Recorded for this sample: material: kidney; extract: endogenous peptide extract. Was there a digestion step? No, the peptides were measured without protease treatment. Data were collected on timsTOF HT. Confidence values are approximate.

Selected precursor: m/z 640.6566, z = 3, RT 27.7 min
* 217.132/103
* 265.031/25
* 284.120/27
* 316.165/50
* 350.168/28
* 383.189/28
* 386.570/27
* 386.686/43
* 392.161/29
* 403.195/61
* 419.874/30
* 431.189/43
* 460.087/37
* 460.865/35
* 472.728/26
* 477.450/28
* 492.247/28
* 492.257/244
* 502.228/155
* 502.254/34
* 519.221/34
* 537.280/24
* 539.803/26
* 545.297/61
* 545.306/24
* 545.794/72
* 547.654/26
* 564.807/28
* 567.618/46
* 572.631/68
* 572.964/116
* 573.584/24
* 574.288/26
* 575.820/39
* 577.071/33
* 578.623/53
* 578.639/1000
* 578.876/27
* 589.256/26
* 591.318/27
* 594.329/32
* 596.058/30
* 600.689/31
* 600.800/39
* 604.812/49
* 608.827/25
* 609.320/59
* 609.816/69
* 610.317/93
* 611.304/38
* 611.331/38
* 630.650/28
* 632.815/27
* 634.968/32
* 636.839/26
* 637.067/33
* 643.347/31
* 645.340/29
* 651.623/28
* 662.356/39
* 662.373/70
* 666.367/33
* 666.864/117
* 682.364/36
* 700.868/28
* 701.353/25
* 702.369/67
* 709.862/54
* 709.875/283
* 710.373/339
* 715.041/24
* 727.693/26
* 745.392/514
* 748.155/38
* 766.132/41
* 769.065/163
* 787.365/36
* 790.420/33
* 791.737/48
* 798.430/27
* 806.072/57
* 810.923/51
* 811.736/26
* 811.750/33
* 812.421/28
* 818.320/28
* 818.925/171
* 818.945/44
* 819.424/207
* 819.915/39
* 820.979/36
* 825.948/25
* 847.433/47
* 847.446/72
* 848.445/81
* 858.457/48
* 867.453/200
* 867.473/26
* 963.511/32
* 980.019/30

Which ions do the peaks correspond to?
y4	492.26
y5 +V	591.32
y6 +A	662.36
y7 +Q	790.42
y8 +G	847.45
y10²⁺ +NK	545.30
y11²⁺ +E	609.82
y12²⁺ +L	666.37
y13²⁺ +S	709.88
y14²⁺ +A	745.39
y15²⁺ +F	818.93
y16²⁺ +P	867.45
y16³⁺	578.64
b3 +ADP	284.12
b4 +F	431.19
b5 +A	502.23
b6 +S	589.26
y5-NH3	574.29
y6-NH3	645.34
y11-H2O²⁺	600.80
y13-H2O²⁺	700.87
y13-NH3²⁺	701.35
y16-H2O²⁺	858.46
a4	403.20
internal PFA	316.17
y10²⁺ iso1	545.79
y11²⁺ iso1	610.32
y13²⁺ iso1	710.37
y15²⁺ iso1	819.42

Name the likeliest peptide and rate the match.
ADPFASLENKGQAVPRGY
Estimated confidence: very strong, 99%